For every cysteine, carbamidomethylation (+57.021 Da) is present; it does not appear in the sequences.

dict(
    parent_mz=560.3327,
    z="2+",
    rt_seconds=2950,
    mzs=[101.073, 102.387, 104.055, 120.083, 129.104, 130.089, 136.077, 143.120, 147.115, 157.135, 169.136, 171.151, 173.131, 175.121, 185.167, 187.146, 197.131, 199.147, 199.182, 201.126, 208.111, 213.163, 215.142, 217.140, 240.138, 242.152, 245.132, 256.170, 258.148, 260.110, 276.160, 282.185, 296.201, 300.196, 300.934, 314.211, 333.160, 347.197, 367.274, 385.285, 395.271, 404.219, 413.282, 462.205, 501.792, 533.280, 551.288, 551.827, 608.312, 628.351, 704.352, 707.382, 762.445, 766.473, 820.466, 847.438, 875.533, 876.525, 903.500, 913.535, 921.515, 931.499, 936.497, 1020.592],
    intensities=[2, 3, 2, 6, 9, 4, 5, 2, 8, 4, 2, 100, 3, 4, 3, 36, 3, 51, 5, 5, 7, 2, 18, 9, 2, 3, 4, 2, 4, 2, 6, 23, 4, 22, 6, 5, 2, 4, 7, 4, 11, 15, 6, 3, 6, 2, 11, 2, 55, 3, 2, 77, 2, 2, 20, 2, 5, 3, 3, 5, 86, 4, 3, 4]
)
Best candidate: VVTIVGFGAEK
Reliability: secure, 99%
Fragment annotation: a2 = 171.15, y9 = 921.52, y7 = 707.38, y6 = 608.31, b2 = 199.15, internal TI-CO = 187.15, b3-H2O = 282.19, b3 = 300.20, y8 = 820.47, internal TI = 215.14, y4 = 404.22, y5 = 551.29, b4-H2O = 395.27, y1-H2O = 129.10, y1 = 147.12, imm. F = 120.08, y10-H2O++ = 501.79, b4 = 413.28, y2 = 276.16, internal VT = 201.13, internal VTI = 314.21, y1-NH3 = 130.09, y10 = 1020.59, internal VTI-H2O = 296.20, y3 = 347.20, a4 = 385.29, y2-H2O = 258.15, y9-H2O = 903.50, internal TI-H2O = 197.13, internal IV-CO = 185.17, internal VT-CO = 173.13, y5-H2O = 533.28, internal IV = 213.16, internal GFGA = 333.16

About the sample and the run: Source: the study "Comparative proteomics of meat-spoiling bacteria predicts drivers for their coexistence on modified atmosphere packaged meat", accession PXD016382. Digestion: trypsin. Note that the data were acquired on Q Exactive HF-X with HCD fragmentation.